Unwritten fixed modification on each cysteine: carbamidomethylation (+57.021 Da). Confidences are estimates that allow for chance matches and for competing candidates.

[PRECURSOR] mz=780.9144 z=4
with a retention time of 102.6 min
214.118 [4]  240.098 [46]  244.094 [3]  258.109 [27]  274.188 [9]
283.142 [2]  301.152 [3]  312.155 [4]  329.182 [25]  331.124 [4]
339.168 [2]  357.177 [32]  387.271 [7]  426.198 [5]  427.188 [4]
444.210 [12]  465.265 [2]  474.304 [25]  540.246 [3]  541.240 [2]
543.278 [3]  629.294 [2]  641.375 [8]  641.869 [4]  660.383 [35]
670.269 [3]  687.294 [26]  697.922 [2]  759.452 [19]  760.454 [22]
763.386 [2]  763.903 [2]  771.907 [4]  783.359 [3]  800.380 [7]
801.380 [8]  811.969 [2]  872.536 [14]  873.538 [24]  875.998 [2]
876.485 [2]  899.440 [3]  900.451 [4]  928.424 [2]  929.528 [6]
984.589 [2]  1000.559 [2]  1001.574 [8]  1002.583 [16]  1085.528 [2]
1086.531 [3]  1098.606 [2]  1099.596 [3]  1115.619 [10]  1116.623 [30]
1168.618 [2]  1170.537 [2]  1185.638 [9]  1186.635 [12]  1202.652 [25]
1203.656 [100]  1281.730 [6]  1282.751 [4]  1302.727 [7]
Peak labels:
b5(2+): 283.14
y8(2+): 465.27
b11(2+): 629.29
y12(2+): 641.38
y13(2+): 697.92
y15(2+): 811.97
y16(2+): 876.00
b8: 928.42
y8: 929.53
y9: 1000.56
b10: 1170.54
b22-H2O(2+): 1185.64
y12: 1281.73
Sequences that fit:
  KDPHSTDFLESLQDLLPALAPVFDRAPK | 90%
Mods: none
Monoisotopic mass: 3119.6291 Da
Intensity explained: 7%
Bond coverage: 10 of 27

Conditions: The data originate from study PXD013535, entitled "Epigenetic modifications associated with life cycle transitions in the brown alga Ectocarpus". In terms of species, the sample is from Ectocarpus siliculosus. Sample conditions: strain: Ec32; material: histones from isolated nuclei; extract: acid-extracted histones, SDS-PAGE gel band, protease digest. Proteins were subjected to digestion with trypsin. The instrument in this experiment was Q Exactive HF-X; ions were fragmented by HCD.